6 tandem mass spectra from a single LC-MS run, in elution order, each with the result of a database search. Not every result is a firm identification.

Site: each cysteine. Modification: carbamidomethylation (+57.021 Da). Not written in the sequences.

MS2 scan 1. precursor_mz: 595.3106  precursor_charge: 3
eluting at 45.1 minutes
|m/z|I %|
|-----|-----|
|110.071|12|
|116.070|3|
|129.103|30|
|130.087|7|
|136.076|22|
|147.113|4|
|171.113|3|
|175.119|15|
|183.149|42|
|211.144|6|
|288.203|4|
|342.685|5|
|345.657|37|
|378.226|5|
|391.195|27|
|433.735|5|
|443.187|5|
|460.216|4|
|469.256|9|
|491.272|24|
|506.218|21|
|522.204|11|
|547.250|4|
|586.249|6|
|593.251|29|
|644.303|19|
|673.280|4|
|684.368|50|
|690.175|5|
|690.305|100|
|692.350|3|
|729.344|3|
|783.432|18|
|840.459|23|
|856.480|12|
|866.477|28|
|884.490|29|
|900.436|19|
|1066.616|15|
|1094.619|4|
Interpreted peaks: 175.119 y1+; 391.195 y3+; 506.218 y4+; 593.251 y5+; 690.305 y6+; 345.657 y6++; 900.436 y8+; 171.113 b2+; 684.368 b6+; 342.685 b6++; 783.432 b7+; 884.490 b8+; 491.272 b9++; 1094.619 b10+; 673.280 y6-NH3+; 866.477 b8-H2O+; 433.735 b8-H2O++; 183.149 int. PI-CO; 211.144 int. PI
Shortlist:
* IGRIEDVTPIPSDS[Formyl]TR - 60%
* IGRIEDVTPIPSDST[Formyl]R - 30%
Too few site-determining ions to place the modification firmly.
Organism: Homo sapiens | Measured neutral mass: 1782.910 Da

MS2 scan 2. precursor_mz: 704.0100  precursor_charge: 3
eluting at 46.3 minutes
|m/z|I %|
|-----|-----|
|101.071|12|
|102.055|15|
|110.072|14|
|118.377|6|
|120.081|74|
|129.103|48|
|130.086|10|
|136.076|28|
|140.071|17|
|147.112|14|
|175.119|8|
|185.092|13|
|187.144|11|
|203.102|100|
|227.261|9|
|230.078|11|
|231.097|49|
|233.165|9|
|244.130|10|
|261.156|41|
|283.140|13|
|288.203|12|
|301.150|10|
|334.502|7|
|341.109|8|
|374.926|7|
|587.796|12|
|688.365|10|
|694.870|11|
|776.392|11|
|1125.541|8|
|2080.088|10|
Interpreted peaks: 147.112 y1+; 261.156 y2+; 587.796 y9++; 776.392 y12++; 231.097 b2+; 129.103 y1-H2O+; 130.086 y1-NH3+; 244.130 y2-NH3+; 203.102 a2+; 230.078 int. NN[Deamidated]; 101.071 imm. Q; 102.055 imm. E; 136.076 imm. Y
Shortlist:
* TEGDGVYTLNN[Deamidated]EKQWINK - 45%
* TEGDGVYTLN[Deamidated]NEKQWINK - 40%
Too few site-determining ions to place the modification firmly.
Organism: Homo sapiens | Measured neutral mass: 2109.008 Da

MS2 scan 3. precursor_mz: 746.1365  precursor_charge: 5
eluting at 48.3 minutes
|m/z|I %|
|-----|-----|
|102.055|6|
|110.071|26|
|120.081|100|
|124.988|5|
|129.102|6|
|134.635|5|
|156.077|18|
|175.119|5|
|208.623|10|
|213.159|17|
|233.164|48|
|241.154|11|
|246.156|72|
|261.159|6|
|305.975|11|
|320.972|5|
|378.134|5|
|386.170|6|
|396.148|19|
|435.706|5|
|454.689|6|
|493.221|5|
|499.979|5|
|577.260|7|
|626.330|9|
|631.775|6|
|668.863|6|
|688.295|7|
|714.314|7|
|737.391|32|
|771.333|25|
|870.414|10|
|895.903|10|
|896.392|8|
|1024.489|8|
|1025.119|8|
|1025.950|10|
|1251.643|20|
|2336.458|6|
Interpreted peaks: 175.119 y1+; 246.156 y2+; 577.260 y5+; 714.314 y6+; 771.333 y7+; 386.170 y7++; 870.414 y8+; 435.706 y8++; 493.221 y9++; 688.295 y12++; 261.159 b2+; 233.164 a2+; 213.159 int. VL; 396.148 int. EEH; 102.055 imm. E; 110.071 imm. H; 120.081 imm. F
Shortlist:
* FLEEHPGGEEVLREQAGGDATENFEDVGHS[Formyl]TDAR - 25%
* FLEEHPGGEEVLREQAGGDATENFEDVGHST[Formyl]DAR - 10%
Too few site-determining ions to place the modification firmly.
Measured neutral mass: 3725.646 Da

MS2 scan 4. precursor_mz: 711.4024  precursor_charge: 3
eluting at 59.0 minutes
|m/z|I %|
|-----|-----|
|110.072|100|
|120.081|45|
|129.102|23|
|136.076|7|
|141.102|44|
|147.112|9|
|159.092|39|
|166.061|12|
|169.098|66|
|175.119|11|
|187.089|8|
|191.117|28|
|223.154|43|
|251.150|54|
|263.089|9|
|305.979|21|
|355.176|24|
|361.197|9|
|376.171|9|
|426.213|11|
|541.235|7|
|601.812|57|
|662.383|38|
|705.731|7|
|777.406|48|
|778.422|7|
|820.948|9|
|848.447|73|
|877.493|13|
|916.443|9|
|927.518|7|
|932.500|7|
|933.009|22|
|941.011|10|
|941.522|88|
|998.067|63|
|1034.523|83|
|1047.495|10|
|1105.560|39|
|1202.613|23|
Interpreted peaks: 175.119 y1+; 820.948 y14++; 877.493 y15++; 941.522 y16++; 998.067 y17++; 251.150 b2+; 933.009 y16-NH3++; 361.197 b3-H2O+; 223.154 a2+; 705.731 p-NH3+++; 110.072 imm. H
Shortlist:
* HLQLAIRNDEELNKLLGR - 70%
* HLQLAIRNDEELNK[Formyl]LLGK - 5%
Another sequence also explains some of the peaks.
Measured neutral mass: 2131.185 Da

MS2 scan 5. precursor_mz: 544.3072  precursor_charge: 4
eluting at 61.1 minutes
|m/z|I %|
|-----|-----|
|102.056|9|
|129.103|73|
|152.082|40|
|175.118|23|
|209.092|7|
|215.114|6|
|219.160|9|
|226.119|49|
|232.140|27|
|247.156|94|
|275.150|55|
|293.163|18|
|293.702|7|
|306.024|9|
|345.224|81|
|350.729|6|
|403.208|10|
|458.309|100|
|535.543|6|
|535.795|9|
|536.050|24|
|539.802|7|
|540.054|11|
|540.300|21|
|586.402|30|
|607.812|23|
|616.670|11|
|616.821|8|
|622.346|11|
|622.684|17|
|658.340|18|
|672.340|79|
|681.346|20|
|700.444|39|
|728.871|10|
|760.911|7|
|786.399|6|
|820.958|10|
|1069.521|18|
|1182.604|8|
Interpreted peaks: 175.118 y1+; 232.140 y2+; 345.224 y3+; 458.309 y4+; 586.402 y5+; 293.702 y5++; 700.444 y6+; 350.729 y6++; 820.958 y14++; 293.163 b2+; 616.821 b10++; 681.346 b11++; 215.114 y2-NH3+; 275.150 b2-H2O+; 403.208 b3-H2O+; 607.812 b10-H2O++; 672.340 b11-H2O++; 728.871 b12-H2O++; 786.399 b13-NH3++; 152.082 a1+; 539.802 p-H2O++++; 540.054 p-NH3++++; 102.056 imm. E; 540.300 p-NH3++++ isotope
Shortlist:
* [Acetyl]-HLQLAIRNDEELNKLLGR - 85%
Backbone bonds with an ion: 10 of 17 | Measured neutral mass: 2173.200 Da

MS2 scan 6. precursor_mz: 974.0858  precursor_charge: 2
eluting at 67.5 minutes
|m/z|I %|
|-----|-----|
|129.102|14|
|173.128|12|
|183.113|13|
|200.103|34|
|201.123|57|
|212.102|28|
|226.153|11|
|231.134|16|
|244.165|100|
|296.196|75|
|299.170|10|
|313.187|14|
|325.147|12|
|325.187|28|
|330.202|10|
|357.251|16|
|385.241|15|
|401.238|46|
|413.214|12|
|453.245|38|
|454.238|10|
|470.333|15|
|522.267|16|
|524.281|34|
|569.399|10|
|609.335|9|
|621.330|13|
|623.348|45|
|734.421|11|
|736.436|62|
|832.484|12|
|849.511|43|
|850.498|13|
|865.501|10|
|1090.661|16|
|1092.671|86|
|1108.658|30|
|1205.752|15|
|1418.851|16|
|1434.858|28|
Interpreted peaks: -
Shortlist: unknown
Measured neutral mass: 1946.157 Da

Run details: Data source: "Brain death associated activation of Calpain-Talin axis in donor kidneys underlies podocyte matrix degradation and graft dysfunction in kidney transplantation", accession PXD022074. The sample under study is from Homo sapiens. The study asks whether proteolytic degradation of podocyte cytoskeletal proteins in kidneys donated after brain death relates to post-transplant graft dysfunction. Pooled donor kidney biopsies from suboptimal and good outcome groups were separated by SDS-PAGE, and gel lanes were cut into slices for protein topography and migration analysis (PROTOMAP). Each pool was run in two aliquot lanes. Experimental condition: run type: fraction series; material: kidney cortex biopsy, pooled; fraction: gel slice 22. Digested with trypsin. Instrument = Q Exactive HF.